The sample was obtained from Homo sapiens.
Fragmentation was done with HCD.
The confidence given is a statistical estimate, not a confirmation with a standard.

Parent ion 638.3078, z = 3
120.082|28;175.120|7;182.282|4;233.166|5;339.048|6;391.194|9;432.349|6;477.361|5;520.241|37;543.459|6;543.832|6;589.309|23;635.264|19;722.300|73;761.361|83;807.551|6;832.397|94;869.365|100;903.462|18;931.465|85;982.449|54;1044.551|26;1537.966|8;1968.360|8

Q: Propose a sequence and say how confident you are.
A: RVAFDGDAVLFSDESER
Confidence in the match: near certain, 99%

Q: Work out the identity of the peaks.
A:
- 120.08: immonium F
- 175.12: y1
- 391.19: y3
- 520.24: y4
- 589.31: b5
- 635.26: y5
- 722.30: y6
- 761.36: b7
- 832.40: b8
- 869.37: y7
- 931.47: b9
- 982.45: y8
- 1044.55: b10

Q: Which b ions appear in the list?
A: b5, b7, b8, b9 and b10.

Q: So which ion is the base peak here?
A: Ion: y7. m/z: 869.365. Corresponds to the last 7 residues (FSDESER), charge 1+.

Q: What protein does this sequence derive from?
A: Cytosolic 5'-nucleotidase 1A (NT5C1A, Q9BXI3), residues 207 to 223.